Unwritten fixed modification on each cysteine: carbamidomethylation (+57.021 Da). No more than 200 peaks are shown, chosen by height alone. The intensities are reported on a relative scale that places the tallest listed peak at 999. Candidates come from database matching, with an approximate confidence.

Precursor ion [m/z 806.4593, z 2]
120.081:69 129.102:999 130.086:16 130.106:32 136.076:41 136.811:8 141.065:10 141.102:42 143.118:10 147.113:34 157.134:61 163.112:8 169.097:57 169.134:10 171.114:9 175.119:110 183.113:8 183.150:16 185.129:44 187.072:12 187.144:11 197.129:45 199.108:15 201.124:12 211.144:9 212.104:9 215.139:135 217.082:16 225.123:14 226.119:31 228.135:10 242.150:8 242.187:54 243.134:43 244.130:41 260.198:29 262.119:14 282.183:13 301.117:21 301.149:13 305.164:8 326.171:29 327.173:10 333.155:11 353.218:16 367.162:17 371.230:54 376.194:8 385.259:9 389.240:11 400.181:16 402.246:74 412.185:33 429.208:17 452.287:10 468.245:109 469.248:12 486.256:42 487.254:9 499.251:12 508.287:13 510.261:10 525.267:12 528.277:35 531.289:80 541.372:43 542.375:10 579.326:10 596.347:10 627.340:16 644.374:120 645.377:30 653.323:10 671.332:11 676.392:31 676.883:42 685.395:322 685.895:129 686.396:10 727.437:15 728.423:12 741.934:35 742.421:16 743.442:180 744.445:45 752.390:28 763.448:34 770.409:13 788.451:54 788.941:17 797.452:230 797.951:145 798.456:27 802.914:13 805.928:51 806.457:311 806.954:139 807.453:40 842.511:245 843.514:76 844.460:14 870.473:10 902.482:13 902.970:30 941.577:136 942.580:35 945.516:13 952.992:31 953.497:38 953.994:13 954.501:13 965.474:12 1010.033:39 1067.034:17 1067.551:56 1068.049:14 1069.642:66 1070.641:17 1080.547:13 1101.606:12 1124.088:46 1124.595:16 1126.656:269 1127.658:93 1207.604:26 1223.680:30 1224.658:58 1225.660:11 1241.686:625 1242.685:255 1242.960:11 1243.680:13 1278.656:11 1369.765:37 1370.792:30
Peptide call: ELKDGQVVVLENLR (99%)
Modifications: none; Theoretical neutral mass: 1610.8992 Da; Error: +3.0 ppm; Backbone bonds with an ion: 12 of 13; Taxon: Myxococcus xanthus
Annotation: 1241.686 -> y11, 685.395 -> y12^2, 806.457 -> parent^2, 1126.656 -> y10, 1242.685 -> y11 M+1, 842.511 -> y7, 797.452 -> parent-H2O^2, 743.442 -> y6, 797.951 -> parent-H2O^2 M+1, 806.954 -> parent^2 M+1, 941.577 -> y8, 215.139 -> a2, 685.895 -> y12^2 M+1, 644.374 -> y5, 175.119 -> y1, 468.245 -> b4-H2O, 1127.658 -> y10 M+1, 531.289 -> y4, 843.514 -> y7 M+1, 402.246 -> y3, 1069.642 -> y9, 1224.658 -> y11-NH3, 242.187 -> internal LK, 371.230 -> b3, 744.445 -> y6 M+1, 243.134 -> b2, 486.256 -> b4, 676.883 -> y12-NH3^2, 244.130 -> internal KD, 807.453 -> parent^2 M+2, 741.934 -> y13^2, 942.580 -> y8 M+1, 676.392 -> y12-H2O^2, 1223.680 -> y11-H2O, 645.377 -> y5 M+1, 752.390 -> b7-H2O, 798.456 -> parent-H2O^2 M+2, 301.117 -> internal DGQ, 1070.641 -> y9 M+1, 429.208 -> internal KDGQ, 400.181 -> internal DGQV, 353.218 -> b3-H2O, 225.123 -> b2-H2O, 301.149 -> internal KDG, 770.409 -> b7, 1243.680 -> y11 M+2, 469.248 -> b4-H2O M+1, 525.267 -> b5-H2O, 1225.660 -> y11-NH3 M+1, 671.332 -> b6, 228.135 -> internal QV, 653.323 -> b6-H2O, 686.396 -> y12^2 M+2

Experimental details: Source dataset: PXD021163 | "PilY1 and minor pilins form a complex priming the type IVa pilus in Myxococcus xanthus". The sample material stems from Myxococcus xanthus DK 1622. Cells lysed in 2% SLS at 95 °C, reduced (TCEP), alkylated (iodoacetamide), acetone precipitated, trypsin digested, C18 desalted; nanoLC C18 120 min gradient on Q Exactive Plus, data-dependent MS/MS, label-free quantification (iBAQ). The enzyme used for digestion was trypsin.